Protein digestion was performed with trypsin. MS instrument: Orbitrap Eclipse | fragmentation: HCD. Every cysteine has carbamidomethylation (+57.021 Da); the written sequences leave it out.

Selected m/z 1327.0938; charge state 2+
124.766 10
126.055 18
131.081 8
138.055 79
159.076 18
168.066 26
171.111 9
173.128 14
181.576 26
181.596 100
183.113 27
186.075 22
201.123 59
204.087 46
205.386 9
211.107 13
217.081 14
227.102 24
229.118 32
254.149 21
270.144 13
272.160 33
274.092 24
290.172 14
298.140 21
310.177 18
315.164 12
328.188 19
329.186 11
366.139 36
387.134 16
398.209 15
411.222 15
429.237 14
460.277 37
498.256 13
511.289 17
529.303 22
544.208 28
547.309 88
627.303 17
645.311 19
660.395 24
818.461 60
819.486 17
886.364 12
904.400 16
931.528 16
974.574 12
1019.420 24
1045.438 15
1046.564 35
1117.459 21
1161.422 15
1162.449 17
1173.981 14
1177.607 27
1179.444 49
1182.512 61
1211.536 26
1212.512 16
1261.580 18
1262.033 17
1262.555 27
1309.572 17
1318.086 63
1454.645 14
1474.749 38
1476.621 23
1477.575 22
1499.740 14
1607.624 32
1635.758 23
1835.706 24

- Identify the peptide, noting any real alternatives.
  EVVTSEDGSDCPEAMDLGTLSGIGTL - near certain

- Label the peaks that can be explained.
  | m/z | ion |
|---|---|
| 290.172 | y3 |
| 460.277 | y5 |
| 547.309 | y6 |
| 660.395 | y7 |
| 818.461 | y9 |
| 1046.564 | y11 |
| 1177.607 | y12 |
| 1474.749 | y15 |
| 229.118 | b2 |
| 328.188 | b3 |
| 429.237 | b4 |
| 645.311 | b6 |
| 904.400 | b9 |
| 1019.420 | b10 |
| 1179.444 | b11 |
| 1607.624 | b15 |
| 272.160 | y3-H2O |
| 529.303 | y6-H2O |
| 211.107 | b2-H2O |
| 310.177 | b3-H2O |
| 411.222 | b4-H2O |
| 498.256 | b5-H2O |
| 627.303 | b6-H2O |
| 201.123 | a2 |
| 1318.086 | parent-H2O^2 |
| 131.081 | internal-GT-CO |
| 159.076 | internal-GT |
| 171.111 | internal-LG |
| 217.081 | internal-SE |
| 227.102 | internal-PE |
| 298.140 | internal-PEA |
| 315.164 | internal-SGIG |
| 387.134 | internal-CPE |
| 544.208 | internal-PEAMD |

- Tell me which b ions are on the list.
  b2, b3, b4, b6, b9, b10, b11 and b15.

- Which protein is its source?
  Fibrinogen alpha chain (FGA, P02671), residues 481 to 506.

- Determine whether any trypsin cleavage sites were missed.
  No missed cleavages.